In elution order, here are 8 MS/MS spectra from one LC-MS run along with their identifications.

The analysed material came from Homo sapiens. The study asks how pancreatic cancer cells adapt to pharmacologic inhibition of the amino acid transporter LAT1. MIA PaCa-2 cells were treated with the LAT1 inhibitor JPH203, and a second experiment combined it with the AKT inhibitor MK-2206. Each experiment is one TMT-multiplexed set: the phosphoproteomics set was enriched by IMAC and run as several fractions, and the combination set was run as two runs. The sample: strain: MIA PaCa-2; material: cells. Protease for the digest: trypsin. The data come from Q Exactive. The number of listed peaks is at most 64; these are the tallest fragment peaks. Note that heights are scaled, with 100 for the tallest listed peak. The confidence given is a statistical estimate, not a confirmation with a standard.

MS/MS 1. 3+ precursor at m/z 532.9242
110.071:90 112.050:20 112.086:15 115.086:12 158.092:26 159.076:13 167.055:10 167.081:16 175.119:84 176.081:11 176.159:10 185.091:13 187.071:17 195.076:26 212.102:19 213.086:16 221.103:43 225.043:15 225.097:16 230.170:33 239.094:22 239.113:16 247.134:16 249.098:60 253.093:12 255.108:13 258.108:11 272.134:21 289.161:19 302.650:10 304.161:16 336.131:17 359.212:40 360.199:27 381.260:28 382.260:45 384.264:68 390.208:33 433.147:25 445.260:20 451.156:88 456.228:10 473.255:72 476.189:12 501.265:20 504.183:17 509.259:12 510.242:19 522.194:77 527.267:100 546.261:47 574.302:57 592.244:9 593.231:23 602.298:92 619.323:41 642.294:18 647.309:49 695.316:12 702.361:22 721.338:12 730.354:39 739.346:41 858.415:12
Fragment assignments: 110.071 -> imm H; 112.086 -> imm R-NH3; 158.092 -> y1-NH3; 175.119 -> y1; 185.091 -> int. PD-CO; 213.086 -> int. PD; 221.103 -> int. HT-H2O; 225.097 -> int. DH-CO; 230.170 -> whole tag; 239.113 -> int. HT; 253.093 -> int. DH; 258.108 -> int. EQ; 272.134 -> y2-NH3; 289.161 -> y2; 359.212 -> b1; 390.208 -> y3; 445.260 -> a2; 456.228 -> b2-NH3; 473.255 -> b2; 509.259 -> y4-H2O; 510.242 -> y4-NH3; 527.267 -> y4; 574.302 -> a3; 602.298 -> b3; 642.294 -> y5; 702.361 -> a4; 721.338 -> y6-H2O; 730.354 -> b4; 739.346 -> y6; 858.415 -> b5
Proposed peptides:
#1 [TMT6plex]-ENEQQPDHTNR, very strong, 99%
Modified residues: a TMT 6/10/11-plex tag on the N-terminus | Mass error: +1.0 ppm | Bond coverage: 10 of 10 | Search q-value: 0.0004

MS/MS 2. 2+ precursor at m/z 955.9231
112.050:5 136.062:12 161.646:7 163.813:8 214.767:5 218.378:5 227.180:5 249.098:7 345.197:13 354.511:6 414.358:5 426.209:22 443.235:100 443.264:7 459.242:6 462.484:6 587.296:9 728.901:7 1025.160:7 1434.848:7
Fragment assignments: 345.197 -> b1; 426.209 -> y4-NH3; 443.235 -> y4; 459.242 -> b2; 587.296 -> b3
Proposed peptides:
#1 [TMT6plex]-DNQHQDEAEGDPGNR, strong, 90%
Modified residues: a TMT 6/10/11-plex tag on the N-terminus | Mass error: -1.9 ppm | Bond coverage: 4 of 14 | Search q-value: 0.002

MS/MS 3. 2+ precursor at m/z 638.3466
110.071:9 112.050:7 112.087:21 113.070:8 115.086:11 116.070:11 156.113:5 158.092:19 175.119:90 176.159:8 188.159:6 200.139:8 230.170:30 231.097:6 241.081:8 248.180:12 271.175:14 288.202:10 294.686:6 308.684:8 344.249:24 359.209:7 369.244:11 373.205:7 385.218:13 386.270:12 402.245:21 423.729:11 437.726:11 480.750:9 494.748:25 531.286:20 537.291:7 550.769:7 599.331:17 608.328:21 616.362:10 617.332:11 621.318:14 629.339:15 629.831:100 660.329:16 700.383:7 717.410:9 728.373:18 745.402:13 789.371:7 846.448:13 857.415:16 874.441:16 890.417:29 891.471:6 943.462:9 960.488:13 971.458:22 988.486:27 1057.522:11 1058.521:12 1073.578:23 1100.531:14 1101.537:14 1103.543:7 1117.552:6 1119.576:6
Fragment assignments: 112.087 -> imm R-NH3; 158.092 -> y1-NH3; 175.119 -> y1; 230.170 -> whole tag; 231.097 -> int. TE; 271.175 -> y2-NH3; 288.202 -> y2; 373.205 -> b4++; 385.218 -> y3-NH3; 386.270 -> b1; 402.245 -> y3; 437.726 -> b5++; 494.748 -> b6++; 531.286 -> y4; 599.331 -> b3-NH3; 616.362 -> b3; 629.339 -> p-H2O++; 629.831 -> p-NH3++; 660.329 -> y5; 717.410 -> a4; 728.373 -> b4-NH3; 745.402 -> b4; 789.371 -> y6; 846.448 -> a5; 857.415 -> b5-NH3; 874.441 -> b5; 890.417 -> y7; 960.488 -> a6; 971.458 -> b6-NH3; 988.486 -> b6
Proposed peptides:
#1 [TMT6plex]-RTEEENLR, very strong, 99%
Modified residues: a TMT 6/10/11-plex tag on the N-terminus | Mass error: +0.4 ppm | Bond coverage: 7 of 7 | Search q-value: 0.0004

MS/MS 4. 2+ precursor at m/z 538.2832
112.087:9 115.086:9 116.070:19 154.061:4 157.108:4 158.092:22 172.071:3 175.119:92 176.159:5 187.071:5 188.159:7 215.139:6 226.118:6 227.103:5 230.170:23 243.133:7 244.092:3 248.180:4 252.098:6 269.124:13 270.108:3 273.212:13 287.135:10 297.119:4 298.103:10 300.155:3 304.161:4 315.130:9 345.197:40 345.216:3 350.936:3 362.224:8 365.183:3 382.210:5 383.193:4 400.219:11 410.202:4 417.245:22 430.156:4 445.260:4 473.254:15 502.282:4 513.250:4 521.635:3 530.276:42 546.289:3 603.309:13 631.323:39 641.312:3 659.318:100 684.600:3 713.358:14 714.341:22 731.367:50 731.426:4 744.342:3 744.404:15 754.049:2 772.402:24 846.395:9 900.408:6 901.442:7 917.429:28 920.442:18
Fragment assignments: 112.087 -> imm R-NH3; 157.108 -> y1-H2O; 158.092 -> y1-NH3; 175.119 -> y1; 187.071 -> int. GE; 215.139 -> int. EL-CO; 230.170 -> whole tag; 243.133 -> int. EL; 287.135 -> y2-NH3; 297.119 -> int. QGE-H2O; 300.155 -> int. GEL; 304.161 -> y2; 315.130 -> int. QGE; 345.197 -> b1; 400.219 -> y3-NH3; 417.245 -> y3; 445.260 -> a2; 473.254 -> b2; 502.282 -> a3; 513.250 -> b3-NH3; 530.276 -> b3; 546.289 -> y4; 603.309 -> y5; 631.323 -> a4; 641.312 -> b4-H2O; 659.318 -> b4; 713.358 -> y6-H2O; 714.341 -> y6-NH3; 731.367 -> y6; 744.404 -> a5; 772.402 -> b5; 901.442 -> b6
Proposed peptides:
#1 [TMT6plex]-DQGELER, very strong, 99%
Modified residues: a TMT 6/10/11-plex tag on the N-terminus | Mass error: +0.9 ppm | Bond coverage: 6 of 6 | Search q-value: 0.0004

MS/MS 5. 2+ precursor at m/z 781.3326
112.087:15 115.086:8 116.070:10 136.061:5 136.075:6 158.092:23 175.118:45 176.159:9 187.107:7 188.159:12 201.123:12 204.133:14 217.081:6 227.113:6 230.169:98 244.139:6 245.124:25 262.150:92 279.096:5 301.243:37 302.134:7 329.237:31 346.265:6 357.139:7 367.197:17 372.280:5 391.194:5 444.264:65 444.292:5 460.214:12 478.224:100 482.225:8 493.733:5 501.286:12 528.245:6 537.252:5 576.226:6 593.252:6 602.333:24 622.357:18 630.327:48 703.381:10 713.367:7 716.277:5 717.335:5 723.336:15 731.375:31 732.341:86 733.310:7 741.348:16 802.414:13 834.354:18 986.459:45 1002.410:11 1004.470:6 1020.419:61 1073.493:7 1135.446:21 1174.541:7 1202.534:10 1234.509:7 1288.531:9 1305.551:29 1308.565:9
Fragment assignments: 112.087 -> imm R-NH3; 158.092 -> y1-NH3; 175.118 -> y1; 217.081 -> int. SE; 230.169 -> whole tag; 244.139 -> y2-H2O; 245.124 -> y2-NH3; 262.150 -> y2; 301.243 -> a1; 302.134 -> int. ETA; 329.237 -> b1; 391.194 -> y3; 444.264 -> b2; 460.214 -> y4-H2O; 478.224 -> y4; 501.286 -> b3; 576.226 -> y5-NH3; 593.252 -> y5; 602.333 -> a4; 630.327 -> b4; 703.381 -> a5; 713.367 -> b5-H2O; 731.375 -> b5; 732.341 -> p-H3PO4++; 733.310 -> y7-H3PO4; 802.414 -> b6; 834.354 -> y8-H3PO4; 986.459 -> b8-H3PO4; 1020.419 -> y10-H3PO4; 1073.493 -> b9-H3PO4; 1135.446 -> y11-H3PO4; 1202.534 -> b10-H3PO4
Proposed peptides:
#1 [TMT6plex]-VDGETAS[Phospho]DSESR, very strong, 98%
Modified residues: a TMT 6/10/11-plex tag on the N-terminus and phosphorylation on S7 | Mass error: -0.1 ppm | Bond coverage: 11 of 11 | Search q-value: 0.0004

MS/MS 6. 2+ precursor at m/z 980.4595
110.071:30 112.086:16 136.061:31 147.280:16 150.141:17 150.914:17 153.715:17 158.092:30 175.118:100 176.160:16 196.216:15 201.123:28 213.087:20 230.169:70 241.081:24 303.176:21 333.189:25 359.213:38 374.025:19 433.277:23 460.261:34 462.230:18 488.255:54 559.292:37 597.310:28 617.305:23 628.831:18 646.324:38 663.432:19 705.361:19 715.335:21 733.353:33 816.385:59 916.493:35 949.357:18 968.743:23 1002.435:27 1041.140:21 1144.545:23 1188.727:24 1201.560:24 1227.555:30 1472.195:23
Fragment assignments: 112.086 -> imm R-NH3; 158.092 -> y1-NH3; 175.118 -> y1; 230.169 -> whole tag; 333.189 -> y3; 359.213 -> b1; 460.261 -> a2; 462.230 -> y4; 488.255 -> b2; 559.292 -> b3; 646.324 -> b4; 705.361 -> a5; 715.335 -> b5-H2O; 733.353 -> b5; 816.385 -> y8; 1002.435 -> y10; 1144.545 -> b10; 1201.560 -> b11; 1227.555 -> y13
Proposed peptides:
#1 [TMT6plex]-EEASSPGAGEGPAEEGTR, very strong, 99%
Modified residues: a TMT 6/10/11-plex tag on the N-terminus | Mass error: +1.2 ppm | Bond coverage: 11 of 17 | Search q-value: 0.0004

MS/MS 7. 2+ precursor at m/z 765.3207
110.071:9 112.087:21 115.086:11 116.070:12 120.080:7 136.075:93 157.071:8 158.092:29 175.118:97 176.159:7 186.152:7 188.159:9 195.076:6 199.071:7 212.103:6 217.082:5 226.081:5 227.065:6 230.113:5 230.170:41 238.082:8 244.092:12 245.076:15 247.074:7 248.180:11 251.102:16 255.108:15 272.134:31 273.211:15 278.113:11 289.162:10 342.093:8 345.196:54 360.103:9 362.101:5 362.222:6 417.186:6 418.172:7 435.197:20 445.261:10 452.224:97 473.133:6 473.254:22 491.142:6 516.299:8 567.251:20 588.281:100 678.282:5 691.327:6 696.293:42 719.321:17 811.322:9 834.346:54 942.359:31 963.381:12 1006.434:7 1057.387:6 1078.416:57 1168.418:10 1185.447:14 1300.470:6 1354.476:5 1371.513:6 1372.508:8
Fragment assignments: 112.087 -> imm R-NH3; 136.075 -> imm Y; 158.092 -> y1-NH3; 175.118 -> y1; 217.082 -> int. DE-CO; 227.065 -> int. DE-H2O; 230.170 -> whole tag; 244.092 -> int. QD; 245.076 -> int. DE; 247.074 -> int. DM; 272.134 -> y2-NH3; 278.113 -> int. YN; 289.162 -> y2; 342.093 -> int. DED-H2O; 345.196 -> b1; 360.103 -> int. DED; 362.101 -> int. DMD; 435.197 -> y3-NH3; 445.261 -> a2; 452.224 -> y3; 473.254 -> b2; 491.142 -> int. DMDE; 567.251 -> y4; 588.281 -> b3; 678.282 -> y5-H2O; 691.327 -> a4; 696.293 -> y5; 719.321 -> b4; 811.322 -> y6; 834.346 -> b5; 942.359 -> y7; 963.381 -> b6; 1057.387 -> y8; 1078.416 -> b7; 1168.418 -> y9-NH3; 1185.447 -> y9
Proposed peptides:
#1 [TMT6plex]-DQDMDEDYNR, very strong, 99%
Modified residues: a TMT 6/10/11-plex tag on the N-terminus | Mass error: -2.3 ppm | Bond coverage: 9 of 9 | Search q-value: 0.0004

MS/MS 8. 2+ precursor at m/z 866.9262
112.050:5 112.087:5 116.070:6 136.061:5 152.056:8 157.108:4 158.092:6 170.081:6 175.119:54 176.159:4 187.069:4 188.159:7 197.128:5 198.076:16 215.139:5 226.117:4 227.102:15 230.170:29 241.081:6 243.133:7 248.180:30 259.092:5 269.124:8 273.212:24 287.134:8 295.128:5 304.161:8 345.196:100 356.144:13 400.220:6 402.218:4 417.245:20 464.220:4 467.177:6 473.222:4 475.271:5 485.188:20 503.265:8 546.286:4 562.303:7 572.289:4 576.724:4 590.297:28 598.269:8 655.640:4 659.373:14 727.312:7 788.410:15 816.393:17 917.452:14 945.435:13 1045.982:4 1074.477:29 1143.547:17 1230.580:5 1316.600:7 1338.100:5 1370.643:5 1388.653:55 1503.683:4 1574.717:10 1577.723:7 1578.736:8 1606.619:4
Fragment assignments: 112.087 -> imm R-NH3; 157.108 -> y1-H2O; 158.092 -> y1-NH3; 175.119 -> y1; 215.139 -> int. EI-CO; 227.102 -> int. PE; 230.170 -> whole tag; 241.081 -> int. EE-H2O; 243.133 -> int. EI; 259.092 -> int. EE; 287.134 -> y2-NH3; 304.161 -> y2; 345.196 -> b1; 356.144 -> int. PEE; 400.220 -> y3-NH3; 402.218 -> b2; 417.245 -> y3; 475.271 -> a3; 485.188 -> int. PEEE; 503.265 -> b3; 546.286 -> y4; 562.303 -> a4; 590.297 -> b4; 598.269 -> int. PEEEI; 659.373 -> y5; 727.312 -> int. PEEEIE; 788.410 -> y6; 816.393 -> b6; 917.452 -> y7; 945.435 -> b7; 1074.477 -> b8; 1143.547 -> y9; 1230.580 -> y10; 1316.600 -> b10; 1370.643 -> y12-H2O; 1388.653 -> y12
Proposed peptides:
#1 [TMT6plex]-DGTSPEEEIEIER, very strong, 99%
Modified residues: a TMT 6/10/11-plex tag on the N-terminus | Mass error: +0.7 ppm | Bond coverage: 11 of 12 | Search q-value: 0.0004